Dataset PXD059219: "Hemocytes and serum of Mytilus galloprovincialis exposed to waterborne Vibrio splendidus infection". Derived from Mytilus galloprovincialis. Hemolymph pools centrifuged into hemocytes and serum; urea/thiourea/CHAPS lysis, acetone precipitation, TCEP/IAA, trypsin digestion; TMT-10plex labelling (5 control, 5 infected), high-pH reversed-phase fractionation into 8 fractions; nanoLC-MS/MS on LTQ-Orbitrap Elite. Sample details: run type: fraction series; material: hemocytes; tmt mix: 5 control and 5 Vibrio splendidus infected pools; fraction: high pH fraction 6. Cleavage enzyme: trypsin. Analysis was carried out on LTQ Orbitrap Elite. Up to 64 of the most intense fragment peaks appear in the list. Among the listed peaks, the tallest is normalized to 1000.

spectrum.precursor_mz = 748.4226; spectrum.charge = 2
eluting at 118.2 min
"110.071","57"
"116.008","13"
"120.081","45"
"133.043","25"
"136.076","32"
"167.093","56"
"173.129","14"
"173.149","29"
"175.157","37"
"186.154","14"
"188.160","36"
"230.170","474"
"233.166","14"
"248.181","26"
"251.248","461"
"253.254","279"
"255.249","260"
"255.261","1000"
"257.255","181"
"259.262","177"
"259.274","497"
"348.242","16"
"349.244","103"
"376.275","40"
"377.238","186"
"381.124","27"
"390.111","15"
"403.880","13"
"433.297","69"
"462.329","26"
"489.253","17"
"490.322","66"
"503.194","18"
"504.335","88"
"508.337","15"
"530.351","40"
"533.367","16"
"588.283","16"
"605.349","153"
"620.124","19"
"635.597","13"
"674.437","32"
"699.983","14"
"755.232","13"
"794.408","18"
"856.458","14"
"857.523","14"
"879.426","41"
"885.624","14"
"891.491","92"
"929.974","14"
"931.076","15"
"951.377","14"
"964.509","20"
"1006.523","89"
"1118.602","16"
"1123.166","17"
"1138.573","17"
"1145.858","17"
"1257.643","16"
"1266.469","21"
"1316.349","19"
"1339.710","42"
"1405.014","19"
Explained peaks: y1 376.275 | y2 433.297 | y3 504.335 | y5 674.437 | y7 891.491 | y8 1006.523 | b1 377.238 | b2 490.322 | b3 605.349 | b6 879.426 | a1 349.244 | a2 462.329 | immonium F 120.081 | immonium C(cam) 133.043 | cleaved tag 230.170
Possible identities:
  [+229.1629]-FIN[+0.9840]GC[+57.0215]GIAGK[+229.1629] | 99%
PTMs: a TMT 6/10/11-plex tag on the N-terminus, deamidation on N3, carbamidomethylation on C5 and a TMT 6/10/11-plex tag on K10
Chemical formula: C61[13C]8H112N14[15N]2O18S
Calculated mass: 1494.8270 Da
Precursor error: +2.4 ppm
Bond coverage: 8 of 9
Source protein: Uncharacterized protein (MGAL_10B001656, A0A8B6HS02)